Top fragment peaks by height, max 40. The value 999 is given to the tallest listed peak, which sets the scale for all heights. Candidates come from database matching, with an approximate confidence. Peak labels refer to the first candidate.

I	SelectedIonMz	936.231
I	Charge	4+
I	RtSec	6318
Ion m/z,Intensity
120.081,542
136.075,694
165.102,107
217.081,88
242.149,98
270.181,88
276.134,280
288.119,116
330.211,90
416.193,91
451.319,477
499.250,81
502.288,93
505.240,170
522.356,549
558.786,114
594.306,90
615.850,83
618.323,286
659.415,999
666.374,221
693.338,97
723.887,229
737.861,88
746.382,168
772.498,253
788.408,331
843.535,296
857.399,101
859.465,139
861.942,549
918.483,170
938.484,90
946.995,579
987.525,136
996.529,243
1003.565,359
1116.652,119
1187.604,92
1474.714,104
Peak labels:
451.32 → y1 +K[+304.2071]
522.36 → y2 +A
659.42 → y3 +H
330.21 → y3^2
772.50 → y4 +I
843.54 → y5 +A
1003.57 → y6 +C[+57.0215]
502.29 → y6^2
1116.65 → y7 +L
615.85 → y8^2 +N
666.37 → y9^2 +T
723.89 → y10^2 +D
788.41 → y11^2 +E
861.94 → y12^2 +F
918.48 → y13^2 +L
947.00 → y14^2 +G
996.53 → y15^2 +V
276.13 → b2 +FQ
505.24 → b5 +SAA
618.32 → b6 +I
746.38 → b8 +GA
859.47 → b9 +L
987.53 → b10 +Q
1187.60 → b12 +EA
1474.71 → b15 +SEA
938.48 → y14-NH3^2
416.19 → b4-H2O
217.08 → internal SE
242.15 → internal LQ
270.18 → internal LVG
288.12 → internal EAS
120.08 → immonium F
136.08 → immonium Y
Candidate sequences: {"FQSAAIGALQEASEAYLVGLFEDTNLC[+57.0215]AIHAK[+304.2071]": "secure, 99%"}
Formula: C161[13C]7H262N40[15N]2O52S | Monoisotopic mass: 3740.9045 Da | Intensity explained: 93% | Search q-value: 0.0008 | Organism: Homo sapiens | Measured neutral mass: 3740.895 Da | Stretches of unproven order: F1-Q2, S3-A5, G7-A8, E11-A12, S13-A15, Y16-L17

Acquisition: The sample was prepared from Homo sapiens. The proteins had been digested by trypsin. Peptides were fragmented with HCD and the spectra were recorded on Orbitrap Exploris 480.